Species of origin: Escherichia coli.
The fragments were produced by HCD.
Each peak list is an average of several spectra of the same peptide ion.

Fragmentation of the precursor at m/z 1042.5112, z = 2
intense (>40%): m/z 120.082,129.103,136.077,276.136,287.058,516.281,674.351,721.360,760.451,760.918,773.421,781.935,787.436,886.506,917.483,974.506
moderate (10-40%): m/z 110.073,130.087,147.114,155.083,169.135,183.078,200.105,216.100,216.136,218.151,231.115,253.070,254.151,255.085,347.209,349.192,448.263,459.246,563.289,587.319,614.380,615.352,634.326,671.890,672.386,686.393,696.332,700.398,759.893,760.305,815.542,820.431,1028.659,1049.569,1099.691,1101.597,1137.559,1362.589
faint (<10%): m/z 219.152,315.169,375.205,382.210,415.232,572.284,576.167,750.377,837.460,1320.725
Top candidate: SKAGASLATC(cam)YGPVSADVMAK (very high, 99%)
PTMs: carbamidomethylation on C10
Bond coverage: 16 of 20
Order taken from the database: S1-K2, A3-A5, S6-L7
Peak assignments: 129.103: y1-H2O | 721.360: y7 | 787.436: b9 | 917.483: y9 | 974.506: y10 | 136.077: imm(Y) | 147.114: y1 | 218.151: y2 | 448.263: y4 | 634.326: y6 | 349.192: y3 | 200.105: internal-AGA | 216.136: b2 | 820.431: y8 | 130.087: y1-NH3 | 686.393: b8 | 216.100: internal-GAS | 563.289: y5 | 1137.559: y11 | 254.151: internal-GPV | 615.352: b7 | 219.152: y2 M+1 | 415.232: b5